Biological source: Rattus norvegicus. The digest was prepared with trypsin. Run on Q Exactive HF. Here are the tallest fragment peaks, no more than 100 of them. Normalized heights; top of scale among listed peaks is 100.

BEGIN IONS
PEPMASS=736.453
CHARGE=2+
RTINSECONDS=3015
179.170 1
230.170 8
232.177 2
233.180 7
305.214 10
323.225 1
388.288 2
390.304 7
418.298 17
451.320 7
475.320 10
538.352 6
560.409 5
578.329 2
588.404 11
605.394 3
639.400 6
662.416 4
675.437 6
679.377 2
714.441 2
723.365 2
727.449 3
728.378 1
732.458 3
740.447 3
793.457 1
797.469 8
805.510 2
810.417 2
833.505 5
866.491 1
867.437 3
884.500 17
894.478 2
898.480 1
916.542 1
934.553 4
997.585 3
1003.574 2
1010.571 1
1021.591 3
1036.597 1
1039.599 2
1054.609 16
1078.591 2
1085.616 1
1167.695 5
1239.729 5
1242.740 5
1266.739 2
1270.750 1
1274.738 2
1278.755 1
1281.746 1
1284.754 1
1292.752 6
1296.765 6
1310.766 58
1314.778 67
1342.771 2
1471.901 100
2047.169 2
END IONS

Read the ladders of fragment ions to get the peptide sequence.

The precursor at m/z 736.453, charge 2+, has a neutral mass of 1470.891 Da.

Starting from water plus a proton (19.018), the y series reads from the C-terminus:
y1 451.320: +432.302 = K(+304.21)
y2 538.352: +87.032 = S
y3 639.400: +101.048 = T
y4 740.447: +101.047 = T
y5 797.469: +57.022 = G
y6 884.500: +87.031 = S
y7 997.585: +113.085 = L/I
y8 1054.609: +57.024 = G
Gap between the last y ion and the whole peptide (MH+): 417.29 = L/I with the terminal +304.21

b ions in order from the N-terminus, measured from a proton (1.007):
b1 418.298: +417.291 = L/I with the terminal +304.21
b2 475.320: +57.022 = G
b3 588.404: +113.084 = L/I
b4 675.437: +87.033 = S
b5 732.458: +57.021 = G
b6 833.505: +101.047 = T
b7 934.553: +101.048 = T
b8 1021.591: +87.038 = S
From the last b ion to the whole peptide (MH+ - H2O): 432.30 = K(+304.21)

The peptide matched here is (+304.21)-LGISGTTSK(+304.21); its mass is calculated as 1470.890 Da. The masses do not tell L from I, so that choice is not read from the ladders.

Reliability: very high, 99%
Peaks accounted for:
1471.901 → precursor
884.500 → y6
418.298 → b1
1054.609 → y8
588.404 → b3
305.214 → tag ion
475.320 → b2
797.469 → y5
451.320 → y1
390.304 → a1
639.400 → y3
538.352 → y2
675.437 → b4
560.409 → a3
833.505 → b6
934.553 → b7
997.585 → y7
727.449 → precursor-H2O^2
740.447 → y4
732.458 → b5
1021.591 → b8
714.441 → b5-H2O
1003.574 → b8-H2O
805.510 → a6
1036.597 → y8-H2O
916.542 → b7-H2O
866.491 → y6-H2O